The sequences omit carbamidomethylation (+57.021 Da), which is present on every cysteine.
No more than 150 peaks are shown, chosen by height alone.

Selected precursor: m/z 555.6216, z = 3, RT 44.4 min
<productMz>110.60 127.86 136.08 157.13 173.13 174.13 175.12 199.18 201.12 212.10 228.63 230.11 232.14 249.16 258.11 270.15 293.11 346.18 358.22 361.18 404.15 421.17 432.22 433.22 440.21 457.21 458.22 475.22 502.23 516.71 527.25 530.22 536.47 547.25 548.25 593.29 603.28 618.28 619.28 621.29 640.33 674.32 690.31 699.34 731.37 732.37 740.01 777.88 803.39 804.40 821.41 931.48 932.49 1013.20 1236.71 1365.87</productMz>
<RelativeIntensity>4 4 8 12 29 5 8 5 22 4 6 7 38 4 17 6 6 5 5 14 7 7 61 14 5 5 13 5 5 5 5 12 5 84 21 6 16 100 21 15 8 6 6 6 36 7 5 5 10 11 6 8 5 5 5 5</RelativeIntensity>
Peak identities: {"175.12": "y1", "232.14": "y2", "361.18": "y3", "432.22": "y4", "547.25": "y5", "618.28": "y6", "731.37": "y7", "931.48": "y9", "201.12": "b2", "458.22": "b4", "621.29": "b5", "821.41": "b7", "530.22": "y5-NH3", "440.21": "b4-H2O", "603.28": "b5-H2O", "803.39": "b7-H2O", "173.13": "a2", "593.29": "a5", "230.11": "int QE-CO", "258.11": "int QE", "293.11": "int EY", "421.17": "int QEY", "136.08": "imm(Y)", "174.13": "a2 M+1", "433.22": "y4 M+1", "548.25": "y5 M+1", "619.28": "y6 M+1", "732.37": "y7 M+1", "932.49": "y9 M+1"}
Peptide matches:
1) SLQEYLSILAN(deam)AEGR (confidence 0.99)
Theoretical neutral mass: 1663.8417 Da | Precursor error: +0.8 ppm | Matched intensity: 80% | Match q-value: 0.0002 | Neutral mass: 1663.843 Da

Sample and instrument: The digest was prepared with trypsin. Instrument | Q Exactive.